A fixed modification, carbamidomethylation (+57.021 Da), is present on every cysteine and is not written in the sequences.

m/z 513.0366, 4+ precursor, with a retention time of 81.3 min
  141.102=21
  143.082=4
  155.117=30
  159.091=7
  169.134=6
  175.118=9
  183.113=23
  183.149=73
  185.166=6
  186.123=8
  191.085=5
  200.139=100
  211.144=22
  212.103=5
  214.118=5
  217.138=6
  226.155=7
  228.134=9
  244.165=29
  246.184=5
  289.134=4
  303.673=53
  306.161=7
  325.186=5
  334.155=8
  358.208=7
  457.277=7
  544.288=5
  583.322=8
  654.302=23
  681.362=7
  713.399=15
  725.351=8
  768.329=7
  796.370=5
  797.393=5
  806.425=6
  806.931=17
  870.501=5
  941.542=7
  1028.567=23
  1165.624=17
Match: NIPIWFIHSAADKVVNPK (almost certain)
Modified residues: none
Theoretical neutral mass: 2048.1207 Da
Mass error: -1.7 ppm
Intensity explained: 41%
Bonds covered: 11 of 17
Precursor neutral mass: 2048.117 Da
Fragment assignments:
* 159.091 = W immonium
* 200.139 = a2
* 226.155 = y2-H2O
* 228.134 = b2
* 244.165 = y2
* 325.186 = b3
* 358.208 = y3
* 457.277 = y4
* 544.288 = internal PIWF
* 583.322 = y11^2+
* 713.399 = y13^2+
* 806.425 = y14^2+
* 870.501 = y8
* 941.542 = y9
* 1028.567 = y10
* 1165.624 = y11

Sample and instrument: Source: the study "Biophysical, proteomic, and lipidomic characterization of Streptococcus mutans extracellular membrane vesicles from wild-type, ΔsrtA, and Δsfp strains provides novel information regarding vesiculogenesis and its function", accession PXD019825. The origin of the sample is Streptococcus mutans serotype C. The sample: material: cytoplasmic membrane; medium: Terleckyj defined medium; genotype: wild type. The proteins were cleaved with trypsin. The mass spectrometer was Q Exactive HF.